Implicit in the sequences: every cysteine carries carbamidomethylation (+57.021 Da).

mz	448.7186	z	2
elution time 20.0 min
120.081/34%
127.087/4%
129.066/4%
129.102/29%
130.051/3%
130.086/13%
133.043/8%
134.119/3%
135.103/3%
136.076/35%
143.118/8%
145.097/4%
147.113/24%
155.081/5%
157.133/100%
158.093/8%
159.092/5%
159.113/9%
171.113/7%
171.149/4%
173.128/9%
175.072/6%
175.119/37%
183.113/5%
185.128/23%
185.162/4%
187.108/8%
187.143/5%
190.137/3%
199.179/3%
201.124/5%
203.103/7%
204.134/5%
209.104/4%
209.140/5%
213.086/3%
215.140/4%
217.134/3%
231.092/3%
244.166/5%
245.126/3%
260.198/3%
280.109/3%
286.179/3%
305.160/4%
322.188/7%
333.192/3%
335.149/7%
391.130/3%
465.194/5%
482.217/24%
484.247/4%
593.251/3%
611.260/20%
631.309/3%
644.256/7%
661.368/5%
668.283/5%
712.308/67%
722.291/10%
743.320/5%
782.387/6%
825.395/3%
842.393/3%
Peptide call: ALTECFR (0.99)
Chemical formula: C38H61N11O12S; Monoisotopic mass: 895.4222 Da; Precursor error: +0.5 ppm; Explained intensity: 54%; Precursor neutral mass: 895.423 Da; Stretches of unproven order: none
Fragment ions: 157.133 -> a2 | 712.308 -> y5 | 175.119 -> y1 | 120.081 -> F immonium | 482.217 -> y3 | 185.128 -> b2 | 611.260 -> y4 | 158.093 -> y1-NH3 | 133.043 -> C(cam) immonium | 322.188 -> y2 | 465.194 -> y3-NH3 | 187.143 -> int LT-CO | 305.160 -> y2-NH3 | 215.140 -> int LT | 286.179 -> b3 | 593.251 -> y4-H2O | 391.130 -> int TEC | 825.395 -> y6

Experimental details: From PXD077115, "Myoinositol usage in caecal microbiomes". The origin of the sample is Gallus gallus. Experimental condition: material: enrichment culture cell pellet from caecal digesta; treatment: 13C-labelled myo-inositol, 1 mM; dose: 1 mM; time: 8 hour incubation; medium: anaerobic minimal medium, 39 °C. Digestion was done with trypsin. Instrument: Q Exactive HF, HCD.